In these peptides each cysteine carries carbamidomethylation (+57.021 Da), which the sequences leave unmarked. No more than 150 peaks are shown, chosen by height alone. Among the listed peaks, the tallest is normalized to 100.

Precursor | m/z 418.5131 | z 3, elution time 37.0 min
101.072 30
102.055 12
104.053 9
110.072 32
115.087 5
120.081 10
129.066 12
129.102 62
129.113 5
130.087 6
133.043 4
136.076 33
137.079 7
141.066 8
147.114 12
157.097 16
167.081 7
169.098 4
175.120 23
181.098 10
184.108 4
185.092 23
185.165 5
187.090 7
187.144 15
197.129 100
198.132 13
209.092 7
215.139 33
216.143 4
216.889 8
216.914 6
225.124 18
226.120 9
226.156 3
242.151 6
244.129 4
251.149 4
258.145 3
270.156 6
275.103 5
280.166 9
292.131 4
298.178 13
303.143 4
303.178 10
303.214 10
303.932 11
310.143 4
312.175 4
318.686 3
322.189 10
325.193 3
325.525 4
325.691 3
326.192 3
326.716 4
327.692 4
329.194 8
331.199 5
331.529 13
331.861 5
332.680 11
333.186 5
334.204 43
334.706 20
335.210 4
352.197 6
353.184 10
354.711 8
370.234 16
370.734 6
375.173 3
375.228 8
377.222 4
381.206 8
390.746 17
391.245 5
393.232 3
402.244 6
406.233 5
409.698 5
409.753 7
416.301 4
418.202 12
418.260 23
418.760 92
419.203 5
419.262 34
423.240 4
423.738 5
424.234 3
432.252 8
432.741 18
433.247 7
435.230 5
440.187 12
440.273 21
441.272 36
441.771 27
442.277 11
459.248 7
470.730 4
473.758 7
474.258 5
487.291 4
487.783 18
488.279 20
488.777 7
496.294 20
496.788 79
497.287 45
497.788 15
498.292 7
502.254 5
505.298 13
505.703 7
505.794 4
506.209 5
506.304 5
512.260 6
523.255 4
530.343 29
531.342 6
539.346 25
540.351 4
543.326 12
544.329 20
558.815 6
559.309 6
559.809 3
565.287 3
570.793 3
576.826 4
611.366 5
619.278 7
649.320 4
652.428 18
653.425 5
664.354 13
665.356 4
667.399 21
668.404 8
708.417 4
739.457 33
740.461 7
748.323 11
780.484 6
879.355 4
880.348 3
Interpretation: DKMMECHFR (0.90)
Chemical formula: C51H80N16O15S3 | Mass error: +1.9 ppm | Matched intensity: 10% | Organism: Mus musculus | Observed mass: 1252.517 Da | Residues whose order the peaks leave open: D1-K2
Explained peaks: 175.12 [y1]; 322.19 [y2]; 459.25 [y3]; 619.28 [y4]; 310.14 [y4++]; 748.32 [y5]; 879.36 [y6]; 440.19 [y6++]; 505.70 [y7++]; 244.13 [b2]; 375.17 [b3]; 226.12 [b2-H2O]; 102.06 [Imm-E]; 104.05 [Imm-M]; 110.07 [Imm-H]; 120.08 [Imm-F]; 129.11 [Imm-R]; 133.04 [Imm-C(cam)]; 506.21 [y7++ isotope]

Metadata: Taxon: Mus musculus. Recorded for this sample: genotype: wild type; health: healthy. Peptides were generated by digestion with trypsin. Tandem mass spectra were obtained on Q Exactive HF-X by means of HCD fragmentation.